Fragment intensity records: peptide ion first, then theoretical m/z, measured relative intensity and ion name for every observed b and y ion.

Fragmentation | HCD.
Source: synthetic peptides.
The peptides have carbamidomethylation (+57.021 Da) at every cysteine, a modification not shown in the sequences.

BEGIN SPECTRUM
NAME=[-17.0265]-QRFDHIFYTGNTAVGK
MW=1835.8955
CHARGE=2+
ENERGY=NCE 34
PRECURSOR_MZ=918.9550
m/z	Intensity [%]	label
147.113	21.00	y1+
204.134	89.99	y2+
268.140	13.00	b2+
303.203	48.00	y3+
374.240	18.99	y4+
415.209	2.00	b3+
475.287	8.00	y5+
530.236	100.00	b4+
545.759	21.00	b8++
589.330	4.00	y6+
596.283	12.00	b9++
624.793	14.00	b10++
646.352	11.00	y7+
667.295	50.00	b5+
681.815	54.98	b11++
732.339	37.01	b12++
747.400	13.00	y8+
767.857	14.00	b13++
780.379	58.01	b6+
817.392	3.00	b14++
845.902	2.00	b15++
910.463	25.00	y9+
927.447	46.00	b7+
1057.531	12.00	y10+
1090.510	27.00	b8+
1170.615	2.00	y11+
1191.558	7.00	b9+
1248.580	12.00	b10+
1307.674	9.00	y12+
1362.623	11.00	b11+
1463.670	6.00	b12+
1534.707	17.00	b13+
1633.776	7.00	b14+
1690.797	3.00	b15+
END SPECTRUM

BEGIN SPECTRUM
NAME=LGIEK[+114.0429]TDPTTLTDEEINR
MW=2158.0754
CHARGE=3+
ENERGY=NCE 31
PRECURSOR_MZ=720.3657
m/z	Intensity [%]	label
171.113	10.00	b2+
175.119	7.00	y1+
284.197	5.00	b3+
289.162	8.00	y2+
402.246	13.00	y3+
413.239	7.00	b4+
436.230	2.00	b7++
438.707	2.00	y7++
484.756	2.00	b8++
495.249	2.00	y8++
531.289	18.01	y4+
535.280	3.00	b9++
585.804	3.00	b10++
644.823	8.00	y11++
655.377	11.00	b5+
660.331	36.01	y5+
692.870	2.00	b12++
756.425	7.00	b6+
775.358	58.01	y6+
871.452	27.00	b7+
873.929	2.00	y14++
876.406	100.00	y7+
938.450	4.00	y15++
968.505	2.00	b8+
989.490	30.00	y8+
1023.503	3.00	y17++
1069.552	6.00	b9+
1090.537	22.00	y9+
1170.600	10.00	b10+
1191.585	4.00	y10+
1283.684	3.00	b11+
1288.638	7.00	y11+
1403.665	2.00	y12+
1504.713	2.00	y13+
END SPECTRUM

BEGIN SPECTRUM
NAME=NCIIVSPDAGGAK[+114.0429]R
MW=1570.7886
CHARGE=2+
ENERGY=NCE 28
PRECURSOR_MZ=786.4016
m/z	Intensity [%]	label
175.119	2.00	y1+
275.081	52.00	b2+
388.165	75.00	b3+
417.257	1.00	y2+
443.230	3.00	y8++
486.746	1.00	y9++
501.249	37.01	b4+
545.315	2.00	y4+
592.823	1.00	y11++
600.317	11.00	b5+
602.337	4.00	y5+
649.365	2.00	y12++
673.374	16.00	y6+
687.349	4.00	b6+
729.380	2.00	y13++
788.401	4.00	y7+
885.454	71.00	y8+
972.486	100.00	y9+
1071.554	79.00	y10+
1184.638	54.98	y11+
1297.722	16.00	y12+
END SPECTRUM

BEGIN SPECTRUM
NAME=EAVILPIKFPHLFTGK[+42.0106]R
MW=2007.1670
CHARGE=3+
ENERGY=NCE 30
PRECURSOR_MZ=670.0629
m/z	Intensity [%]	label
175.119	5.00	y1+
201.087	26.00	b2+
300.155	40.99	b3+
382.227	1.00	y6++
402.246	2.00	y3+
413.239	17.00	b4+
499.283	8.00	y8++
503.294	3.00	y4+
506.315	5.00	b9++
526.324	3.00	b5+
623.376	2.00	b6+
636.864	13.00	y10++
650.362	10.00	y5+
693.406	6.00	y11++
741.933	100.00	y12++
763.446	10.00	y6+
798.475	33.01	y13++
855.017	13.00	y14++
900.505	2.00	y7+
904.551	3.00	y15++
997.558	35.01	y8+
1011.624	6.00	b9+
1144.626	12.00	y9+
1272.721	2.00	y10+
END SPECTRUM

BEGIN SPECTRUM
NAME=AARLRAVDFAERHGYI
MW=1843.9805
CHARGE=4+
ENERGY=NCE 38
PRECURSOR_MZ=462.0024
m/z	Intensity [%]	label
132.102	20.00	y1+
143.081	3.00	b2+
284.688	8.00	b5++
295.165	4.00	y2+
299.183	3.00	b3+
320.206	2.00	b6++
369.740	3.00	b7++
427.254	100.00	b8++
452.921	27.00	b12+++
498.608	16.00	b13+++
500.788	13.00	b9++
517.615	35.01	b14+++
536.307	9.00	b10++
571.969	4.00	b15+++
600.828	14.00	b11++
645.347	2.00	y5+
678.878	6.00	b12++
774.389	2.00	y6+
845.426	1.00	y7+
END SPECTRUM

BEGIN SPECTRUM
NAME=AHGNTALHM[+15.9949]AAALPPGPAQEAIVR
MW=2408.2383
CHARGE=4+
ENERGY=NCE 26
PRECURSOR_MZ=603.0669
m/z	Intensity [%]	label
175.119	2.00	y1+
209.103	6.00	b2+
387.271	2.00	y3+
442.253	28.00	y8++
458.231	4.00	b14+++
458.309	6.00	y4+
475.219	2.00	b9++
490.582	2.00	b15+++
510.738	7.00	b10++
519.291	9.00	y10++
546.256	22.00	b11++
567.817	56.98	y11++
581.775	100.00	b12++
587.351	10.00	y5+
638.317	71.00	b13++
651.320	2.00	b20+++
686.843	5.00	b14++
715.410	18.99	y6+
763.880	14.00	b16++
786.447	7.00	y7+
802.395	2.00	b8+
883.500	14.00	y8+
940.521	13.00	y9+
1037.574	26.00	y10+
1162.542	3.00	b12+
1275.626	18.01	b13+
END SPECTRUM

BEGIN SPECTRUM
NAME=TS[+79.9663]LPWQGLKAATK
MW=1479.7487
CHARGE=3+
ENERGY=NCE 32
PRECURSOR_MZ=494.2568
m/z	Intensity [%]	label
147.113	6.00	y1+
248.160	3.00	y2+
269.053	3.00	b2+
319.198	2.00	y3+
344.721	2.00	y7++
390.235	5.00	y4+
408.751	1.00	y8++
501.790	11.00	y9++
518.330	4.00	y5+
550.317	100.00	y10++
606.859	3.00	y11++
631.414	1.00	y6+
688.435	16.00	y7+
816.494	12.00	y8+
1002.573	6.00	y9+
1099.626	1.00	y10+
END SPECTRUM

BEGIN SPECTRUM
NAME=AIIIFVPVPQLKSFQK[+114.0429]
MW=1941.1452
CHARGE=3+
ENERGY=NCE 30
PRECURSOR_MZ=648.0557
m/z	Intensity [%]	label
185.128	42.99	b2+
261.156	37.99	y1+
298.213	45.00	b3+
389.214	2.00	y2+
411.297	11.00	b4+
536.283	3.00	y3+
545.306	100.00	y8++
558.365	6.00	b5+
594.840	4.00	y9++
623.315	4.00	y4+
643.367	52.00	y10++
657.433	4.00	b6+
692.901	30.00	y11++
751.410	7.00	y5+
766.435	7.00	y12++
822.977	4.00	y13++
864.494	6.00	y6+
992.552	2.00	y7+
1089.605	68.02	y8+
1188.674	3.00	y9+
1285.726	33.01	y10+
1384.795	2.00	y11+
END SPECTRUM

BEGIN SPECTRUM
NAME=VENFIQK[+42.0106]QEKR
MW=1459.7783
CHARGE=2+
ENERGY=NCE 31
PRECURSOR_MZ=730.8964
m/z	Intensity [%]	label
175.119	26.00	y1+
229.118	33.01	b2+
303.214	28.00	y2+
343.161	40.99	b3+
432.257	5.00	y3+
486.285	6.00	y7++
490.230	25.00	b4+
559.819	16.00	y8++
560.315	22.00	y4+
616.841	49.00	y9++
681.362	29.00	y10++
858.479	100.00	y6+
971.563	73.00	y7+
1118.632	27.00	y8+
1232.675	37.01	y9+
END SPECTRUM

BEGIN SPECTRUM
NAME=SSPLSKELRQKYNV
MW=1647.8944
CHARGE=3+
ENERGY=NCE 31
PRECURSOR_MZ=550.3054
m/z	Intensity [%]	label
175.071	24.39	b2+
460.769	4.88	y7++
525.291	4.88	y8++
589.338	9.76	y9++
632.854	75.64	y10++
689.396	43.92	y11++
737.922	100.00	y12++
807.447	4.88	y6+
920.531	4.88	y7+
1049.574	4.88	y8+
END SPECTRUM

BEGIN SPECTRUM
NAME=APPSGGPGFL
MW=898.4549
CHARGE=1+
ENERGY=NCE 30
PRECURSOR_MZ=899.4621
m/z	Intensity [%]	label
169.097	29.00	b2+
266.150	8.00	b3+
433.245	41.99	y4+
467.225	20.00	b6+
490.266	13.00	y5+
547.287	10.00	y6+
621.299	8.00	b8+
634.320	7.00	y7+
731.372	35.01	y8+
768.367	36.01	b9+
828.425	100.00	y9+
END SPECTRUM

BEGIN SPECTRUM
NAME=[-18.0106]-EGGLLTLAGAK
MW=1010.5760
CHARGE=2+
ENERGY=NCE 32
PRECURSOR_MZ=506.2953
m/z	Intensity [%]	label
147.113	9.00	y1+
169.061	1.00	b2+
218.150	4.00	y2+
275.171	20.00	y3+
339.166	37.99	b4+
346.208	27.00	y4+
452.250	6.00	b5+
459.293	28.00	y5+
553.298	8.00	b6+
560.340	100.00	y6+
673.424	54.98	y7+
END SPECTRUM